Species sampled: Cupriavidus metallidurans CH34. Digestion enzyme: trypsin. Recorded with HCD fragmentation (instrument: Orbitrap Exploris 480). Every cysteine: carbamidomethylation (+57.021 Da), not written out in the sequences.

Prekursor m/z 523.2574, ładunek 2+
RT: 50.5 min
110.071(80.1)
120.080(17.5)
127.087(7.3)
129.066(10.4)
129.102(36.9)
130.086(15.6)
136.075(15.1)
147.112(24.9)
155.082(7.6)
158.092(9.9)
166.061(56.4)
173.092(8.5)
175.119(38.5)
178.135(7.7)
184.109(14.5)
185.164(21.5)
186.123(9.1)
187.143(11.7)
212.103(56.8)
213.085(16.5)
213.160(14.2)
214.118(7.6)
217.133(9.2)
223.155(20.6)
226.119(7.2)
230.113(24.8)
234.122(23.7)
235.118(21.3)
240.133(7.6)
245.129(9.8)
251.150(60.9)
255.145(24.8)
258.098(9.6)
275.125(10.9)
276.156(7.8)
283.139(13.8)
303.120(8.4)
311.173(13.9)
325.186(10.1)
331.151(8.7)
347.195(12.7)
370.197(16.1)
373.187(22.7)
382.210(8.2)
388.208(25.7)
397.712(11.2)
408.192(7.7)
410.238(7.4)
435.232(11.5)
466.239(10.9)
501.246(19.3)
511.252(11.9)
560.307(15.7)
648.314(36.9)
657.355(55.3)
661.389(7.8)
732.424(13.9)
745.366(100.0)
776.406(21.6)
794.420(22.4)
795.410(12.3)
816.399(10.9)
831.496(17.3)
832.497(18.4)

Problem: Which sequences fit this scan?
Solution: AGTAPFYYR
Confidence in the match: 0.99

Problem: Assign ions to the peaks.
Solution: 175.119 = y1, 501.246 = y3, 648.314 = y4, 745.366 = y5, 373.187 = y5++, 816.399 = y6, 129.066 = b2, 230.113 = b3, 158.092 = y1-NH3, 212.103 = b3-H2O, 283.139 = b4-H2O, 408.192 = internal-PFY, 120.080 = immonium F, 136.075 = immonium Y

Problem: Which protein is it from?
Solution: Uncharacterized protein (Rmet_3672, Q1LH32), residues 25 to 33.

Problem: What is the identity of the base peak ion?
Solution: For m/z 745.366, the assignment is y5: the last 5 residues (PFYYR), charge 1+.

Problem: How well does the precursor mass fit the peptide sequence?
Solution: A theoretical m/z of 523.2587 puts the error at -2.5 ppm.

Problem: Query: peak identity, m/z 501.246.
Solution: Assignment for m/z 501.246: y3, i.e. the last 3 residues (YYR), charge 1+.